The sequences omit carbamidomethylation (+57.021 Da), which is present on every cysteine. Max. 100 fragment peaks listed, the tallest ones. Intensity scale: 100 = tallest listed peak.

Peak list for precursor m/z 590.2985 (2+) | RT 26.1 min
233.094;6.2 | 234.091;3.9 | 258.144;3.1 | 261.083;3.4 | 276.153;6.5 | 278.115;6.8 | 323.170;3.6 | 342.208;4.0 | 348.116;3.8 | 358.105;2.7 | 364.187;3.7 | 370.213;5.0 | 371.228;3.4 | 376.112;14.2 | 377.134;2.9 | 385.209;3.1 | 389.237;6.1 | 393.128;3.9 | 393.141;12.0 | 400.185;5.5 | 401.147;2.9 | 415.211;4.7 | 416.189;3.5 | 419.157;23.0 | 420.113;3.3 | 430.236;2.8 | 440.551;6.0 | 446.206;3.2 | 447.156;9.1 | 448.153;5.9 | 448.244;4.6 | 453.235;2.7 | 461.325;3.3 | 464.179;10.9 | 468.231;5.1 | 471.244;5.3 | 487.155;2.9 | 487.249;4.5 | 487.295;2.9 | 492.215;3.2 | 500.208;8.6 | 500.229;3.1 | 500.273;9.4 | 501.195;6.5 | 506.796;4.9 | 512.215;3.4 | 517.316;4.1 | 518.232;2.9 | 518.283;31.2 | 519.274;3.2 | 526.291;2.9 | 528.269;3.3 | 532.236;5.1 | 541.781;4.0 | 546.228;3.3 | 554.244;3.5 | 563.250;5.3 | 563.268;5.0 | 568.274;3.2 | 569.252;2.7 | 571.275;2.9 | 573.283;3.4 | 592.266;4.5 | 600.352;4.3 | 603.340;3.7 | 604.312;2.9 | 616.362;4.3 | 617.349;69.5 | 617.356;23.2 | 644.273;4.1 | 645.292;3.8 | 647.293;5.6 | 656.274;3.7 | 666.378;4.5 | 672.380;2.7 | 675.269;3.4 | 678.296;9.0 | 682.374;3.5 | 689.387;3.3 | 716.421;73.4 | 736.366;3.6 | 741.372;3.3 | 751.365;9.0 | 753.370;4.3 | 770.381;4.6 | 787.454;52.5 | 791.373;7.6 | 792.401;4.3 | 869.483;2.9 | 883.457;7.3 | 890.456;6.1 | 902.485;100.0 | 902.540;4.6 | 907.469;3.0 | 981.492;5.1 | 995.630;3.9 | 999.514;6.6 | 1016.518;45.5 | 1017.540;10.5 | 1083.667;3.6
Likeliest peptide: YNDAVVELEK
Probability correct: 0.99
Error: +0.4 ppm; Intensity explained: 58%; Backbone bonds with an ion: 8 of 9; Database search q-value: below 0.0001; Organism: Brucella abortus; Measured neutral mass: 1178.582 Da
Fragment ions: y2-H2O (258.144), b2-NH3 (261.083), y2 (276.153), b2 (278.115), y3-H2O (371.228), b3-NH3 (376.112), int(DAVV) (385.209), y3 (389.237), b3 (393.141), int(NDAV) (400.185), b4-NH3 (447.156), b4 (464.179), int(VELE) (471.244), y4-H2O (500.273), y4 (518.283), b5-NH3 (546.228), b5 (563.250), y5 (617.349), b6-NH3 (645.292), y6 (716.421), y7 (787.454), b7 (791.373), y8 (902.485), y9-NH3 (999.514), y9 (1016.518)

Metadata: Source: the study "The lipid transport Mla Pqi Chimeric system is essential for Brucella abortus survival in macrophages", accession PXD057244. Taxonomy: Brucella abortus. Recorded for this sample: material: cell lysate; extract: Strep-tag affinity pull-down of MpcA (MagStrep XT beads). The proteins had been digested by trypsin. Instrument used: timsTOF Pro.